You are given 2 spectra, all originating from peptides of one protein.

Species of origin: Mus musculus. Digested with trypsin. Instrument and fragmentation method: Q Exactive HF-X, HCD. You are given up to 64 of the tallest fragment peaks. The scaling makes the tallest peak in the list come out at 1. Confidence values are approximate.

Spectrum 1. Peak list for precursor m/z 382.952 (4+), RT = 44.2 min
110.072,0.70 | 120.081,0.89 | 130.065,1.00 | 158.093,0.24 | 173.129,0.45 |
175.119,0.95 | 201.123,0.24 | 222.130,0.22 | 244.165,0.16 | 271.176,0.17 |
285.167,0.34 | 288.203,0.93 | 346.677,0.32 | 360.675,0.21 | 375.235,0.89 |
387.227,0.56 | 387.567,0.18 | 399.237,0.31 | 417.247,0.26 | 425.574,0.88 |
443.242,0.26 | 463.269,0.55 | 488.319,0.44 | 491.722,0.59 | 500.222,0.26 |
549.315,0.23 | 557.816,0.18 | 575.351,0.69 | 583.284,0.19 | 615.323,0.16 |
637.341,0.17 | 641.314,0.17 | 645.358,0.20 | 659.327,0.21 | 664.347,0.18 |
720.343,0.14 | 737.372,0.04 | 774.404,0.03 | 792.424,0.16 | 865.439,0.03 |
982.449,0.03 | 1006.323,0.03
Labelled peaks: y1 175.119; y2 288.203; imm F 120.081; imm H 110.072; b8-NH3 2+ 491.722; b2 285.167; y3-H2O 399.237; y3 417.247; y1-NH3 158.093; b6-NH3 2+ 360.675; y5 645.358; b5-NH3 583.284; y2-NH3 271.176; y6 792.424; b6-NH3 720.343; b6 737.372
ID: QRVESHFDLELR (confident)
Likely also present: RQWTSLSLR/3 at m/z 382.88, with y3 375.235; y4 488.319; y5 575.351; b5 659.327

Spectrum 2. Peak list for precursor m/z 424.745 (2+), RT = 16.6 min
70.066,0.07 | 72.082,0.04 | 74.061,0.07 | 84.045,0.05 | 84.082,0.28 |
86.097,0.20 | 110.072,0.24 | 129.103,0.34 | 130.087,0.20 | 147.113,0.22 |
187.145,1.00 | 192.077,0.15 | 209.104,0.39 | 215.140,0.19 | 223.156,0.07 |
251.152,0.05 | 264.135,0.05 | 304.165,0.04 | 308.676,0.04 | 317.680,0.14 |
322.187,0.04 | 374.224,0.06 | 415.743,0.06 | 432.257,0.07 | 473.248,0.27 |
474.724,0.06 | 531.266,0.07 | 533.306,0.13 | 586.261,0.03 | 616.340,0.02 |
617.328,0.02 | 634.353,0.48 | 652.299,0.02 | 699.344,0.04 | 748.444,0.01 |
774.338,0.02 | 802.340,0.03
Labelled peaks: a2 187.145; y5 634.353; imm K-NH3 84.082; imm L/I 86.097; b2 215.140; y5 2+ 317.680; y4 533.306; a1 74.061; y3 432.257; prec-H2O 2+ 415.743; y6 2+ 374.224; imm E-H2O 84.045; y2 304.165; y5-H2O 2+ 308.676; y5-H2O 616.340; y5-NH3 617.328
ID: TLTTKER (confident)

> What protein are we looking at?
Pre-mRNA-processing-splicing factor 8 (Prpf8, Q99PV0).